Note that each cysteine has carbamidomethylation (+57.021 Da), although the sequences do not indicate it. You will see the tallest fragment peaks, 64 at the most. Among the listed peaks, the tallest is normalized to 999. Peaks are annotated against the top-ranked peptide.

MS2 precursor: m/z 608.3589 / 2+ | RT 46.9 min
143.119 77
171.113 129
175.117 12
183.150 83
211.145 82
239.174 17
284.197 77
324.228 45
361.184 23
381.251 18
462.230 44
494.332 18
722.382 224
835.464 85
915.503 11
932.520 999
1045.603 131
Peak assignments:
m/z 175.12: y1 +R
m/z 361.18: y3 +GE
m/z 462.23: y4 +T
m/z 722.38: y6 +LF
m/z 835.46: y7 +L
m/z 932.52: y8 +P
m/z 1045.60: y9 +L
m/z 171.11: b2 +GI
m/z 284.20: b3 +L
m/z 381.25: b4 +P
m/z 494.33: b5 +L
m/z 915.50: y8-NH3
m/z 143.12: a2
m/z 183.15: int. LP-CO
m/z 211.15: int. LP
m/z 324.23: int. ILP
Proposed peptides: {"GILPLLFTGER": "99%"}
Modifications: none | Molecular formula: C57H94N14O15 | Theoretical neutral mass: 1214.7023 Da | Explained intensity: 99% | Cleavages seen: 7 of 10 | Protein: Pyruvate kinase (A0A1Z5L5R0) | Species: Ornithodoros moubata | Observed mass: 1214.703 Da | Order not fixed by the main ion series: G1-I2, L6-F7, G9-E10

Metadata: The sample comes from Ornithodoros moubata. Conditions of this sample: material: saliva; time: adult. Proteins were digested with trypsin. Data were collected on TripleTOF 6600.